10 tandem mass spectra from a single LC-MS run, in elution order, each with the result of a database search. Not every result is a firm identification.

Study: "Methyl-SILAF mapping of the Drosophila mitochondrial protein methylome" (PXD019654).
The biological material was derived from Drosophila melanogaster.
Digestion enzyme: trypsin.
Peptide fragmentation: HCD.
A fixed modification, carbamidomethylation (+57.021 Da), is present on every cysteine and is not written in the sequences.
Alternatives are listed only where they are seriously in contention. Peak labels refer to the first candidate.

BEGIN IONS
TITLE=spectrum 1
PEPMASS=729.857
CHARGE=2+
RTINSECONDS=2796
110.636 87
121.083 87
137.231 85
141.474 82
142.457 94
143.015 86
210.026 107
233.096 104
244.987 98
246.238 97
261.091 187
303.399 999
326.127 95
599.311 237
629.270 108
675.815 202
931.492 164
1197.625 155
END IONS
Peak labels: y11+ (1197.63); y11++ (599.31); b2+ +ME (261.09); a2+ (233.10)
Top candidate: MEPPKEQPEASSK at M+1
How sure: 55%
Not ruled out: other, 45%

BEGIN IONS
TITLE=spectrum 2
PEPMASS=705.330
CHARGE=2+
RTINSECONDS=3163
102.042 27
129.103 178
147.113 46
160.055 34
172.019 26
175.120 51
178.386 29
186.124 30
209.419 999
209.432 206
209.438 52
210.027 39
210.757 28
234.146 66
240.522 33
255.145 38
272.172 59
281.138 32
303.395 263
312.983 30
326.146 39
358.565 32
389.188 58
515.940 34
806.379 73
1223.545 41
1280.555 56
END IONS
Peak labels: y1+ +R (175.12); y2+ +P (272.17); y7+ (806.38); y11+ (1223.55); y12+ +G (1280.56); b2+ +KG (186.12); b3-H2O+ (255.15)
Top candidate: KGSQSDSSSSWPR at M+1
How sure: 90%
Not ruled out: none
Theoretical neutral mass: 1407.6379 Da; Cleavages seen: 5 of 12; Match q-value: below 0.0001

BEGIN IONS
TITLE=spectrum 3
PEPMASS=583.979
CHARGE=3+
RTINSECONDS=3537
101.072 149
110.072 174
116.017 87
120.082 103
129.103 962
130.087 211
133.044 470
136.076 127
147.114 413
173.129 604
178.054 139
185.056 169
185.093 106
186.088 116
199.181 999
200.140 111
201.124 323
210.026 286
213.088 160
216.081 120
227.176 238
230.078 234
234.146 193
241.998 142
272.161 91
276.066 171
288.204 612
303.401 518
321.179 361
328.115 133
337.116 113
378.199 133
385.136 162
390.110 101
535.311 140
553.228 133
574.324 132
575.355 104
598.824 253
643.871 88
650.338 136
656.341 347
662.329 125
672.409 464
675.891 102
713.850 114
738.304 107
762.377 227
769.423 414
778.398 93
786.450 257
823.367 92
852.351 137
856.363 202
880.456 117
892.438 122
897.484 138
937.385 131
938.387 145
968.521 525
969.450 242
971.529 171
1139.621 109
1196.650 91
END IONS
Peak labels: y1+ +K (147.11); y5+ (575.36); y6+ +P (672.41); y7+ +N (786.45); y9+ +GQ (971.53); y11+ +PA (1139.62); y12+ +G (1196.65); y12++ (598.82); y13++ +N[Deamidated] (656.34); y14++ +D (713.85); y15++ +P (762.38); b2+ +II (227.18); y1-H2O+ (129.10); y1-NH3+ (130.09); y7-NH3+ (769.42); y8-NH3+ (897.48); a2+ (199.18); int. PDN[Deamidated] (328.12); int. PDN[Deamidated]G (385.14); int. PDN[Deamidated]GPA (553.23); imm. Q (101.07)
Top candidate: IIPDN[Deamidated]GPAGQNPSNVKK
How sure: 99%
Not ruled out: none
Theoretical neutral mass: 1748.9057 Da; Cleavages seen: 10 of 16; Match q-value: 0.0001

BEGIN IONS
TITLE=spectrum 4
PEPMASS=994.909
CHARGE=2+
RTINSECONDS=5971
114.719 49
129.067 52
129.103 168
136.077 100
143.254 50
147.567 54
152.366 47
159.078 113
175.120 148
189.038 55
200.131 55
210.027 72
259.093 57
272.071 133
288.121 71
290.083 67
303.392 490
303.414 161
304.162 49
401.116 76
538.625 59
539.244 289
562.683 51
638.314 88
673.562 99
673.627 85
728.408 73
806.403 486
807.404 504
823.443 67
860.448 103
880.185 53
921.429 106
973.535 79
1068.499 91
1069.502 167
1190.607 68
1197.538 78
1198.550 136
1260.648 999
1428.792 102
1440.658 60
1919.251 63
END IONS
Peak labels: y1+ +R (175.12); y4+ +GFC (539.24); y5+ +V (638.31); y7+ +PA (806.40); y8+ +D (921.43); y9+ +F (1068.50); y10+ +E (1197.54); b2+ +EC (290.08); b2-H2O+ (272.07); b3-H2O+ (401.12); y7+ iso1 (807.40); y9+ iso1 (1069.50); y10+ iso1 (1198.55)
Top candidate: ECEENQEFDPAVGFCR at M+2
How sure: 98%
Not ruled out: none
Theoretical neutral mass: 1985.7884 Da; Cleavages seen: 8 of 15; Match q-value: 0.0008

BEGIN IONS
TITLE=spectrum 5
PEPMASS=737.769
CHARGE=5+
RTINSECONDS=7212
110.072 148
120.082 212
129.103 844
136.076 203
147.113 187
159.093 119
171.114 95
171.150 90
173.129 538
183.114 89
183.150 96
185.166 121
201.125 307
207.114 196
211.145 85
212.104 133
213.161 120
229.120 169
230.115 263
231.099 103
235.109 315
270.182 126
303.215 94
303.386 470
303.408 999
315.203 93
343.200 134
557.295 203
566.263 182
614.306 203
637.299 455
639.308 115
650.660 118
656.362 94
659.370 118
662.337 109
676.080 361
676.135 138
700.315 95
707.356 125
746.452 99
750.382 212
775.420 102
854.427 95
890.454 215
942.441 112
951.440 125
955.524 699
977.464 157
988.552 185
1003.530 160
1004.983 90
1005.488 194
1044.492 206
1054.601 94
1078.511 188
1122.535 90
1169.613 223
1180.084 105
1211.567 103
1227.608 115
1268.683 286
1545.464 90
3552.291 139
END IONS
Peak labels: y1+ +K (147.11); y2+ +R (303.22); y7+ (977.46); y8+ +T (1078.51); y15++ (951.44); y17++ +SV (1044.49); y19++ +GV (1122.54); b10+ (1227.61); b10++ (614.31); y1-H2O+ (129.10); y15-H2O++ (942.44); imm. H (110.07); imm. F (120.08); imm. W (159.09)
Top candidate: IKEFHDINTEVLGVSVDSHFSHLTWCNVDRK at M+2
How sure: 90%
Not ruled out: none
Theoretical neutral mass: 3681.7998 Da; Cleavages seen: 8 of 30; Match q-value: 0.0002

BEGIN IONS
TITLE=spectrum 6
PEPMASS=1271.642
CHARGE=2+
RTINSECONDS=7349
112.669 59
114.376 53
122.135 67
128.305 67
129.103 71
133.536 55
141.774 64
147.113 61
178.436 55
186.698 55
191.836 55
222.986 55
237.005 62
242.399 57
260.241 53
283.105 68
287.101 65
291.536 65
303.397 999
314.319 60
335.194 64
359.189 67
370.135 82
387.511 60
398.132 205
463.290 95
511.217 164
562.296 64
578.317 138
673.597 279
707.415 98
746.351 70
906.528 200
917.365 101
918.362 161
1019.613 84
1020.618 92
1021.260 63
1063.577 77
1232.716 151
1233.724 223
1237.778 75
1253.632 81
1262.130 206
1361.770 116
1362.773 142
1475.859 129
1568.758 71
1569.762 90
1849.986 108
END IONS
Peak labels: y1+ +K (147.11); y3+ +TS (335.19); y4+ +K (463.29); y5+ +D (578.32); y8+ +SLK (906.53); y9+ +I (1019.61); y12+ +GGV (1232.72); y13+ +E (1361.77); y1-H2O+ (129.10); b3-H2O+ (283.11); b4-H2O+ (398.13); b5-H2O+ (511.22); b8-H2O+ (917.37); precursor-NH3++ (1262.13); int. GND (287.10); b8-H2O+ iso1 (918.36); y9+ iso1 (1020.62); y12+ iso1 (1233.72); y13+ iso1 (1362.77)
Top candidate: EGNDLYNEMIEGGVISLKDKTSK at M+2
How sure: 90%
Not ruled out: none
Theoretical neutral mass: 2539.2476 Da; Cleavages seen: 8 of 22; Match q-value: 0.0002

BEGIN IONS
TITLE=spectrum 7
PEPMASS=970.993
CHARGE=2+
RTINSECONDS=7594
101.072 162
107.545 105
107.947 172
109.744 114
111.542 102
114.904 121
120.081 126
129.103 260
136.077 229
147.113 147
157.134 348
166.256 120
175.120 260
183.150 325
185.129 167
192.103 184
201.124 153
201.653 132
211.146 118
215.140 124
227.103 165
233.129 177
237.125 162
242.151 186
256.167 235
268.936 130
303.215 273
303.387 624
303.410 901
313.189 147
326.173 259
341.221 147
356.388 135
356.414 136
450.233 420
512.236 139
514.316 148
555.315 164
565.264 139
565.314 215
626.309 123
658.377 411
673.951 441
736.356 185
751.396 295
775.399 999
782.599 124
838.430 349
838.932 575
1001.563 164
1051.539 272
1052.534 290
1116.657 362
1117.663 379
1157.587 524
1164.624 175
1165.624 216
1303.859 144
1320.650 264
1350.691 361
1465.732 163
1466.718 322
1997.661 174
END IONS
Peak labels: y1+ +K (147.11); y2+ +R (303.22); y4+ +FD (565.31); y5+ +W (751.40); y8+ +SNV (1051.54); y9+ +L (1164.62); y11+ +GE (1350.69); y12+ +D (1465.73); y14++ +PL (838.43); y1-H2O+ (129.10); a2+ (237.13); imm. F (120.08); imm. Y (136.08); y14++ iso1 (838.93); y8+ iso1 (1052.53); y9+ iso1 (1165.62)
Top candidate: YTPLDGELSNVWFDRK at M+1
How sure: 99%
Not ruled out: none
Theoretical neutral mass: 1938.9476 Da; Cleavages seen: 9 of 15; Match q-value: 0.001

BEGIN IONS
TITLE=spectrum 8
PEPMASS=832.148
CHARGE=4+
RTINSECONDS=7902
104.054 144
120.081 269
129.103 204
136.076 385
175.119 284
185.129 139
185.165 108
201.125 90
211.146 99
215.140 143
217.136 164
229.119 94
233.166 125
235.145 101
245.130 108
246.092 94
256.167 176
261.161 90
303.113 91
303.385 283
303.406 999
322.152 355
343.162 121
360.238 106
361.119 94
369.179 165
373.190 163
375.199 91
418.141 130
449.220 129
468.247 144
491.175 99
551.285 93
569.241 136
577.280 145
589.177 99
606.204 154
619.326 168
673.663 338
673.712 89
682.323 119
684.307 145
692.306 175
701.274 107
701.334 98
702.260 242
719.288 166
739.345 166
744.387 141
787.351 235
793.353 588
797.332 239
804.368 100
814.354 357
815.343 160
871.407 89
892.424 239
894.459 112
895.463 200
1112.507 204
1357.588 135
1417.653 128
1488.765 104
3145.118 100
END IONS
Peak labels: y1+ +R (175.12); y3+ +AE (375.20); y5+ +MA (577.28); y6+ +D (692.31); y7+ +T (793.35); y8+ +V (892.42); y10+ +GY (1112.51); y13+ +GGM (1357.59); b2+ +LA (185.13); b3+ +A (256.17); b16++ (871.41); int. GGM (246.09); int. GGMG (303.11); imm. M (104.05); imm. Y (136.08)
Top candidate: LAASEAATLCSHQCIQILGGMGYVTDMAAER at M+1
How sure: 90%
Not ruled out: none
Theoretical neutral mass: 3323.5407 Da; Cleavages seen: 11 of 30; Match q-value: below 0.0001

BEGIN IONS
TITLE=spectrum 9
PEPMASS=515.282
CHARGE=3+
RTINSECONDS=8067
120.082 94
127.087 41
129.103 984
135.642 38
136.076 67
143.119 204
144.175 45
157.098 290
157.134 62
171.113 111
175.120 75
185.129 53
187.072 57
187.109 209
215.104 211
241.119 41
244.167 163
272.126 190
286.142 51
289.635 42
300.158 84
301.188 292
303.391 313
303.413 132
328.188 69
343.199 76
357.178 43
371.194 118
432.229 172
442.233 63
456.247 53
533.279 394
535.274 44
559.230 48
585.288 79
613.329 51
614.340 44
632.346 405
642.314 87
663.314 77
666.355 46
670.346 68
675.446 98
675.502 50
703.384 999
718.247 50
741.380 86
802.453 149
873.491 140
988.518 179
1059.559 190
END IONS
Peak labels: y1+ +R (175.12); y7+ (802.45); y8+ +A (873.49); b3+ +IQD (357.18); b5++ +KN (300.16); b6+ +A (670.35); b7+ +A (741.38); b7++ (371.19); y4-H2O+ (456.25); y5-NH3+ (585.29)
Top candidate: IQDKNAALSQELGR at M+1
How sure: 40%
Not ruled out: other, 60%

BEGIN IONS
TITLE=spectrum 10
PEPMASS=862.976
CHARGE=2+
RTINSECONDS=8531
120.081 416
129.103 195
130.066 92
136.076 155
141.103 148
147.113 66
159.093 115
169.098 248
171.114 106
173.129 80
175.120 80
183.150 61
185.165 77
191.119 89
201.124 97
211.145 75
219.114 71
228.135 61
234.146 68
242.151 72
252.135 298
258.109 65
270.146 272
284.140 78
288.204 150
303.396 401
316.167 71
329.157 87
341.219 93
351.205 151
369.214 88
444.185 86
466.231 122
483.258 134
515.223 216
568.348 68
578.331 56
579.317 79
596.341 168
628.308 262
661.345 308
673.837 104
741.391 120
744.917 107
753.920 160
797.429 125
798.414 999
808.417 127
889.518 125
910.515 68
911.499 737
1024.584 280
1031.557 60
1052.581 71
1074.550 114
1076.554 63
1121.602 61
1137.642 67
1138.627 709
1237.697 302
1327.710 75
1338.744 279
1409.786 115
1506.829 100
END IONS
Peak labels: y1+ +R (175.12); y3+ +N[Ammonia-loss]G (329.16); y4+ +D (444.19); y5+ +A (515.22); y6+ +L (628.31); y7+ +L (741.39); y8+ +G (798.41); y9+ +L (911.50); y10+ +L (1024.58); y11+ +N (1138.63); y12+ +V (1237.70); y13+ +T (1338.74); y14+ +A (1409.79); y15+ +P (1506.83); y15++ (753.92); b2+ +FA (219.11); b3+ +P (316.17); y11-NH3+ (1121.60); y15-H2O++ (744.92); b8-NH3+ (797.43); b9-NH3+ (910.52); a2+ (191.12); int. AP-CO (141.10); int. AP (169.10); int. LG (171.11); int. TV-CO (173.13); int. TV (201.12); int. NL (228.14); int. PAT-H2O (252.14); int. PAT (270.15); int. NLL (341.22); int. PATV (369.21); int. PATVN (483.26); int. PATVNL (596.34); imm. F (120.08)
Top candidate: FAPATVNLLGLLADN[Ammonia-loss]GR
How sure: 75%
Not ruled out: other, 25%